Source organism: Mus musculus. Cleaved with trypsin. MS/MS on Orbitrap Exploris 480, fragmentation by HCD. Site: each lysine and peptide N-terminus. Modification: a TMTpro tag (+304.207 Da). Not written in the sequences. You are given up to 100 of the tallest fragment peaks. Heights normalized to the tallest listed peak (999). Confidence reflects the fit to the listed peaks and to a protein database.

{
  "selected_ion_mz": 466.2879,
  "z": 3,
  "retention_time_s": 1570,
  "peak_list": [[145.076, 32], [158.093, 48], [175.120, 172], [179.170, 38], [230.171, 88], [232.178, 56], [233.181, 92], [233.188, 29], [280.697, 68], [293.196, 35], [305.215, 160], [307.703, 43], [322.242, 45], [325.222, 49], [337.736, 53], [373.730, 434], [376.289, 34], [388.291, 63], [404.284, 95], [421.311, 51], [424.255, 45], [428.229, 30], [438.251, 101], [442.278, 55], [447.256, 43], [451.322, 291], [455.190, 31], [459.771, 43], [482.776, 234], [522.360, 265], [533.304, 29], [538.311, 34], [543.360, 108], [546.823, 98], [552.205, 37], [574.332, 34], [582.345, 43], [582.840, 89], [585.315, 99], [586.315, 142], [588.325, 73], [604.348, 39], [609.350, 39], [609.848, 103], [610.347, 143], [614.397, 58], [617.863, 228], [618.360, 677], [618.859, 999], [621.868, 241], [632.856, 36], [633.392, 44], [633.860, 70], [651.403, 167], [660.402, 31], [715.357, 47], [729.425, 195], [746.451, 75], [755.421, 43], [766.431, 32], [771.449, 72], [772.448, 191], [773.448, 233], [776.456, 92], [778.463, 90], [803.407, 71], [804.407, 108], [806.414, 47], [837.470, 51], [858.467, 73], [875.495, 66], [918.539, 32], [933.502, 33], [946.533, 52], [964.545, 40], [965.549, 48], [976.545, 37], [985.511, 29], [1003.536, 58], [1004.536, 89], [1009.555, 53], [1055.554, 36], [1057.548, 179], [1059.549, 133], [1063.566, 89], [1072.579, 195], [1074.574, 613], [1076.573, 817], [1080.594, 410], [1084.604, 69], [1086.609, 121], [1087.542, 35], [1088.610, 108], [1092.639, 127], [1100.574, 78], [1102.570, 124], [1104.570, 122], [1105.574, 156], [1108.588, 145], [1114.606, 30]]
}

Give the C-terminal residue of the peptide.
K, that is, lysine.

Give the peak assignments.
451.322 y1
522.360 y2
651.403 y3
766.431 y4
837.470 y5
404.284 b1
280.697 b2^2
746.451 b4
373.730 b4^2
875.495 b5
438.251 b5^2
946.533 b6
633.392 y3-H2O
976.545 y6-NH3
543.360 b2-NH3
614.397 b3-NH3
307.703 b3-NH3^2
729.425 b4-NH3
858.467 b5-NH3
376.289 a1
918.539 a6
305.215 tag ion

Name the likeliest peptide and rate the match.
1) VRADEAK	confident

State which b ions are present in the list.
b1, b2, b4, b5 and b6.

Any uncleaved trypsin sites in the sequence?
The number of missed sites is 1: after R2.

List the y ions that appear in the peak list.
y1, y2, y3, y4 and y5.

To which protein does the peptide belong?
Laminin subunit beta-1 (Lamb1, P02469), residues 1470 to 1476.